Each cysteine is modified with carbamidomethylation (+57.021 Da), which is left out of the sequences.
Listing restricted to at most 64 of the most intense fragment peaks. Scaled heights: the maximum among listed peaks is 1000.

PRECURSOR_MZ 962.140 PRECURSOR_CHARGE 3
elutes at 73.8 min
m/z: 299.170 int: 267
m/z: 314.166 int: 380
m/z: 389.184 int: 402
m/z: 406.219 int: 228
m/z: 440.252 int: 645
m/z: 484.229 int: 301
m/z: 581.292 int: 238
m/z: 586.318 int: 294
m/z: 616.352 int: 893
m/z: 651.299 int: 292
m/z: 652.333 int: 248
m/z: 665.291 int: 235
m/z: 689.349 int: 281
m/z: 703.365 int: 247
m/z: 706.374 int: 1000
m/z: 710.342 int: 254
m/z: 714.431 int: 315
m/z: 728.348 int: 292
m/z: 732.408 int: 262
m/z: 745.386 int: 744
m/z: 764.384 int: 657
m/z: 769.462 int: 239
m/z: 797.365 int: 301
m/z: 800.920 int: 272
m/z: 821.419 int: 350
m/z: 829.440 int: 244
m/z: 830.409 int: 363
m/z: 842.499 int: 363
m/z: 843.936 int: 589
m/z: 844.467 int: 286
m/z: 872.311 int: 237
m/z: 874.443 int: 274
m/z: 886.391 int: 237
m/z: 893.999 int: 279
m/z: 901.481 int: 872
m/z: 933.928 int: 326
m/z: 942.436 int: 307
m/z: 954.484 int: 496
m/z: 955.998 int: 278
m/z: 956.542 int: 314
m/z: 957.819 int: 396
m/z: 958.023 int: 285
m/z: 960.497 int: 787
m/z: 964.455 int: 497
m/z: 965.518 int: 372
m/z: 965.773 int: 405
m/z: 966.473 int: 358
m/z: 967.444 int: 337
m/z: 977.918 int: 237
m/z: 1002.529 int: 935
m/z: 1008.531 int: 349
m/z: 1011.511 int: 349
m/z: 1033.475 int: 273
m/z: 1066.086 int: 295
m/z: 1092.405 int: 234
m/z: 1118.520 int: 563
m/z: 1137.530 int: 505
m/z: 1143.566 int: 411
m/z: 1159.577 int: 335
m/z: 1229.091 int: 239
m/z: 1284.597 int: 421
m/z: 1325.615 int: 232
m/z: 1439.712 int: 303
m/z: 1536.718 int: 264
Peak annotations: y9 at 1002.529; y5 at 616.352; y8 at 901.481; y6 at 745.386; b7 at 764.384; b10 at 1137.530; b11 at 1284.597; y3-NH3 at 389.184; b6 at 651.299; y7 at 844.467; y16++ at 874.443; y15++ at 800.920; y3 at 406.219
Ranked matches:
* SSALEYINQMFPTEASLTGVEPLMQK, probability 0.90
Modified residues: none
Monoisotopic mass: 2883.4034 Da
Intensity explained: 28%
Precursor neutral mass: 2883.398 Da

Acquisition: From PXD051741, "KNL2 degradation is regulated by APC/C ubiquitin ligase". The sample originates from Arabidopsis thaliana. GS-tagged KNL2 was affinity-purified on IgG magnetic beads from PSB-D cell extracts, separated by SDS-PAGE, and the gel lanes were sliced and digested in-gel with trypsin. Peptides were run on a C18 nanoLC coupled to a maXis plus UHR-QTOF with DDA and CID. Experimental condition: extract: IgG bead affinity purification, in-gel tryptic digest. Digestion of the proteins employed trypsin. Instrument for these spectra: maXis.